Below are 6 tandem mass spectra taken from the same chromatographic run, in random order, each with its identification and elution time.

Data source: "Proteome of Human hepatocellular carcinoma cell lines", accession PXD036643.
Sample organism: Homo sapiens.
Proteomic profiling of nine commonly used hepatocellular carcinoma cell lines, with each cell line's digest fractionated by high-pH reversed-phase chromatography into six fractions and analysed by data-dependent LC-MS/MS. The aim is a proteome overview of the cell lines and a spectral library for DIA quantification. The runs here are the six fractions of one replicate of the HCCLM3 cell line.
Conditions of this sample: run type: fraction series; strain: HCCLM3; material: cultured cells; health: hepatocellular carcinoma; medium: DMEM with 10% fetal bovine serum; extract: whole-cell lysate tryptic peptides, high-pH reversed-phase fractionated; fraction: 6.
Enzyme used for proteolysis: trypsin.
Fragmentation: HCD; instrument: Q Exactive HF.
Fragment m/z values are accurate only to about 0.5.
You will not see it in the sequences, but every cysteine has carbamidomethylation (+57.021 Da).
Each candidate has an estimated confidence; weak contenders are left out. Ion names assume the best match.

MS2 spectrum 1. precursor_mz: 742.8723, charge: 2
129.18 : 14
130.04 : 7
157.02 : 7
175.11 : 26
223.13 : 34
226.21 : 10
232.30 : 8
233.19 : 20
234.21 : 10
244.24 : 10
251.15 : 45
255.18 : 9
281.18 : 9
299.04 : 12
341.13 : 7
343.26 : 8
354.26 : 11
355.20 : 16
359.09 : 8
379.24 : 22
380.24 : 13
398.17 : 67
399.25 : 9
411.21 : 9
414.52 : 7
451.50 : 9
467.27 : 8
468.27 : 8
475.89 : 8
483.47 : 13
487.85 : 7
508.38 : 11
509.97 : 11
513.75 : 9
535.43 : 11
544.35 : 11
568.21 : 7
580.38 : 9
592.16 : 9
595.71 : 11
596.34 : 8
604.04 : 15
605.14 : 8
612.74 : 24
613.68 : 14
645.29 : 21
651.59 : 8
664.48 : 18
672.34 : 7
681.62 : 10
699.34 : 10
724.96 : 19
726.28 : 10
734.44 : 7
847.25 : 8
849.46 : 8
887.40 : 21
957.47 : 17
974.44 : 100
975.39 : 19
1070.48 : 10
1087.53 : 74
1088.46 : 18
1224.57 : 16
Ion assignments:
| m/z | ion |
|---|---|
| 175.11 | y1 +R |
| 232.30 | y2 +G |
| 379.24 | y3 +F |
| 508.38 | y4 +E |
| 645.29 | y5 +H |
| 887.40 | y7 +NQ |
| 974.44 | y8 +S |
| 487.85 | y8^2 |
| 1087.53 | y9 +L |
| 544.35 | y9^2 |
| 1224.57 | y10 +H |
| 612.74 | y10^2 |
| 398.17 | b3 +FLH |
| 157.02 | y1-18 |
| 1070.48 | y9-17 |
| 580.38 | b5-18 |
| 233.19 | a2 |
| 399.25 | b3 isotope |
| 975.39 | y8 isotope |
| 1088.46 | y9 isotope |
Sequences that fit:
1) FLHLSNQHEFGR: 99%
Retention time: 36.3 min

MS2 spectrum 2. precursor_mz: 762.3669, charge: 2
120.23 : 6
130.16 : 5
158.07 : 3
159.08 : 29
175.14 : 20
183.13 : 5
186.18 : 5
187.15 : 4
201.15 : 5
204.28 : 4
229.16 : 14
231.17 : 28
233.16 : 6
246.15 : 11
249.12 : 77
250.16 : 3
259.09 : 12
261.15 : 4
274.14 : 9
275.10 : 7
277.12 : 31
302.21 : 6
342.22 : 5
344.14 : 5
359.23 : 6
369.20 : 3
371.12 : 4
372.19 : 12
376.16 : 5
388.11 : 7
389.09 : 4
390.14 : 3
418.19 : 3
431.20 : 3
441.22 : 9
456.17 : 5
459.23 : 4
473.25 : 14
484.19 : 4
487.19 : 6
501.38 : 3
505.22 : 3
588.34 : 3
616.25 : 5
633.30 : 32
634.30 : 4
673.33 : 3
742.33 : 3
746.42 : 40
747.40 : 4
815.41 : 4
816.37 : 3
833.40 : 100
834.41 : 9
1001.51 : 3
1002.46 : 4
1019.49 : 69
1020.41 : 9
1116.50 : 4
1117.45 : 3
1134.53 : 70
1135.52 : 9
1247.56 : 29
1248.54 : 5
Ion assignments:
| m/z | ion |
|---|---|
| 175.14 | y1 +R |
| 246.15 | y2 +A |
| 359.23 | y3 +L |
| 473.25 | y4 +N |
| 633.30 | y5 +C |
| 746.42 | y6 +L |
| 833.40 | y7 +S |
| 1019.49 | y8 +W |
| 1134.53 | y9 +D |
| 1247.56 | y10 +L |
| 277.12 | b2 +EF |
| 505.22 | b4 +LD |
| 158.07 | y1-17 |
| 229.16 | y2-17 |
| 342.22 | y3-17 |
| 456.17 | y4-17 |
| 616.25 | y5-17 |
| 815.41 | y7-18 |
| 1001.51 | y8-18 |
| 1002.46 | y8-17 |
| 1116.50 | y9-18 |
| 259.09 | b2-18 |
| 372.19 | b3-18 |
| 487.19 | b4-18 |
| 673.33 | b5-18 |
| 249.12 | a2 |
| 159.08 | Imm-W |
| 634.30 | y5 isotope |
| 747.40 | y6 isotope |
| 834.41 | y7 isotope |
| 1020.41 | y8 isotope |
| 1135.52 | y9 isotope |
| 1248.54 | y10 isotope |
Sequences that fit:
1) EFLDWSLCNLAR: 99%
Retention time: 73.9 min

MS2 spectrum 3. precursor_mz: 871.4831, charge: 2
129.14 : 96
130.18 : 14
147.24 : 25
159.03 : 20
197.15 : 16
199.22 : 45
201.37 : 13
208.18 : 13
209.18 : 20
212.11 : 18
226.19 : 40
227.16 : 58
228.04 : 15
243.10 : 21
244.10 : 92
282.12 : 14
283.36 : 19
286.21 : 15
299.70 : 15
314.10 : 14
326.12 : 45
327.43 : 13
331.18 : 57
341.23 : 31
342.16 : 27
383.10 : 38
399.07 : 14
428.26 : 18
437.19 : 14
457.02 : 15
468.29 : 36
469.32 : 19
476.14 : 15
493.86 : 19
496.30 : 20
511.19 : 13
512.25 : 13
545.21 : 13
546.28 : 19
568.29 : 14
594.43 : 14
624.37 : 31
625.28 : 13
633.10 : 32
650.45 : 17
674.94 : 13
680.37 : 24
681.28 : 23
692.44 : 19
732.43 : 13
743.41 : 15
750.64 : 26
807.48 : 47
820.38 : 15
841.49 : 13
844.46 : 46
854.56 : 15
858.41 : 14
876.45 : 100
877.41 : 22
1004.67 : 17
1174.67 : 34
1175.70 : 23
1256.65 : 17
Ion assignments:
| m/z | ion |
|---|---|
| 147.24 | y1 +K |
| 244.10 | y2 +P |
| 331.18 | y3 +S |
| 680.37 | y5 +WY |
| 876.45 | y7 +PV |
| 1004.67 | y8 +K |
| 1174.67 | y10 +GL |
| 750.64 | y13^2 +PEV |
| 807.48 | y14^2 +N |
| 243.10 | b2 +KN |
| 568.29 | b5 +PEV |
| 625.28 | b6 +G |
| 129.14 | y1-18 |
| 227.16 | y2-17 |
| 858.41 | y7-18 |
| 1256.65 | y11-17 |
| 226.19 | y2-18 or b2-17 |
| 159.03 | Imm-W |
| 877.41 | y7 isotope |
| 1175.70 | y10 isotope |
Sequences that fit:
1) KNPEVGLKPVWYSPK: 99%
Retention time: 42.7 min

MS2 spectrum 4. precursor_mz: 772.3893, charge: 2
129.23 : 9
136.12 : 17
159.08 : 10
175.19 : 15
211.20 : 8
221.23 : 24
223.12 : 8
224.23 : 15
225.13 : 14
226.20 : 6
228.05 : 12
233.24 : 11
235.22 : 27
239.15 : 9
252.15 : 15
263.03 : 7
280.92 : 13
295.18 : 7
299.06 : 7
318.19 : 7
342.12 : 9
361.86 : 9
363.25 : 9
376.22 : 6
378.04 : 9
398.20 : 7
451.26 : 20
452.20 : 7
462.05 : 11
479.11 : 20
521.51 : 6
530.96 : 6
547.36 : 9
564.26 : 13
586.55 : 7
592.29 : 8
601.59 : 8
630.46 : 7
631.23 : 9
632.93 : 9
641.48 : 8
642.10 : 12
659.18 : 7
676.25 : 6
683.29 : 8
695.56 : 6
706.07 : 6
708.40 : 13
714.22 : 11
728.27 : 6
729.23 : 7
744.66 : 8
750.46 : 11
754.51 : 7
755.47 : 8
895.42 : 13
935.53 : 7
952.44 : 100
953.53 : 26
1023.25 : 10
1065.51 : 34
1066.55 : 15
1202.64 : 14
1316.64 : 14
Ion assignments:
| m/z | ion |
|---|---|
| 175.19 | y1 +R |
| 895.42 | y7 |
| 952.44 | y8 +G |
| 1065.51 | y9 +I |
| 1202.64 | y10 +H |
| 1316.64 | y11 +N |
| 228.05 | b2 +VQ |
| 342.12 | b3 +N |
| 479.11 | b4 +H |
| 592.29 | b5 +I |
| 211.20 | b2-17 |
| 462.05 | b4-17 |
| 631.23 | b6-18 |
| 451.26 | a4 |
| 708.40 | a7 |
| 564.26 | a5 or y4-17 |
| 136.12 | Imm-Y |
| 159.08 | Imm-W |
| 953.53 | y8 isotope |
| 1066.55 | y9 isotope |
Sequences that fit:
1) VQNHIGSLNWGYR: 99%
Retention time: 45.2 min

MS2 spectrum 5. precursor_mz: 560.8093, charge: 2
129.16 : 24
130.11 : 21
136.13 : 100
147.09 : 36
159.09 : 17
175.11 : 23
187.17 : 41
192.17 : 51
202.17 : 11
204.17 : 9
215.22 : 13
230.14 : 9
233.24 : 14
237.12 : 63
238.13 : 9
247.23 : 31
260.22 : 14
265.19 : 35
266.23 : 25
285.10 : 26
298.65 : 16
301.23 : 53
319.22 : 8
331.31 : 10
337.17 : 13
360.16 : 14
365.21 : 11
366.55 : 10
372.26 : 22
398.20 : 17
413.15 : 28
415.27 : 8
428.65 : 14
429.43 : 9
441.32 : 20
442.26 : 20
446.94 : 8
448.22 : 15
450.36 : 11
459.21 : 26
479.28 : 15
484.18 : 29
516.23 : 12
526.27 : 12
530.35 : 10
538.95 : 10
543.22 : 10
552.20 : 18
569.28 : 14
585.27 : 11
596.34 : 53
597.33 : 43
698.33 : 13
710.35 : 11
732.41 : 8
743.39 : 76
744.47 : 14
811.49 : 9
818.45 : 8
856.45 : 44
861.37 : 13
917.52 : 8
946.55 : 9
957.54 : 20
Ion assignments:
| m/z | ion |
|---|---|
| 147.09 | y1 +K |
| 260.22 | y2 +L |
| 331.31 | y3 +A |
| 459.21 | y4 +Q |
| 230.14 | y4^2 |
| 596.34 | y5 +H |
| 298.65 | y5^2 |
| 743.39 | y6 +F |
| 372.26 | y6^2 |
| 856.45 | y7 +I |
| 957.54 | y8 +T |
| 265.19 | b2 +YT |
| 861.37 | b7 |
| 129.16 | y1-18 |
| 442.26 | y4-17 |
| 360.16 | b3-18 |
| 237.12 | a2 |
| 744.47 | y6 isotope |
Sequences that fit:
1) YTIFHQALK: 99%
Retention time: 38.2 min

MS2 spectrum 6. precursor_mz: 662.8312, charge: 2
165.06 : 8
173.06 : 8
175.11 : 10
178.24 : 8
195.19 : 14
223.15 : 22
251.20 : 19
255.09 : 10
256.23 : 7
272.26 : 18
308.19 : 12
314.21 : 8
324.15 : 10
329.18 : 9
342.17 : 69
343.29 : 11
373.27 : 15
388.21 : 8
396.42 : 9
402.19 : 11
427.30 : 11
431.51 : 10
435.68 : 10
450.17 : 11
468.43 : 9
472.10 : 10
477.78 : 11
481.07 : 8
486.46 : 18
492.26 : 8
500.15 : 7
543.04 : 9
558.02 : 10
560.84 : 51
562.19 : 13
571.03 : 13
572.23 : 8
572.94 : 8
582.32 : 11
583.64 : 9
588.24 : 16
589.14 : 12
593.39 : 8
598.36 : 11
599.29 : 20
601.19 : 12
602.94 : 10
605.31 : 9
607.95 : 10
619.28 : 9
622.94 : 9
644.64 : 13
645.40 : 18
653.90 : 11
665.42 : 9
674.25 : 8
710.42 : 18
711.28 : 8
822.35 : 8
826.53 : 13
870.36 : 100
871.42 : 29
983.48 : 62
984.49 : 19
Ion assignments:
| m/z | ion |
|---|---|
| 175.11 | y1 +R |
| 272.26 | y2 +P |
| 373.27 | y3 +T |
| 486.46 | y4 +L |
| 710.42 | y6 +SH |
| 870.36 | y7 +C |
| 983.48 | y8 +I |
| 492.26 | y8^2 |
| 560.84 | y9^2 +H |
| 342.17 | b3 +FGH |
| 324.15 | b3-18 |
| 822.35 | b7-17 |
| 314.21 | a3 |
| 427.30 | a4 |
| 653.90 | precursor-18^2 |
| 711.28 | y6 isotope |
| 871.42 | y7 isotope |
| 984.49 | y8 isotope |
Sequences that fit:
1) FGHICSHLTPR: 99%
Retention time: 25.5 min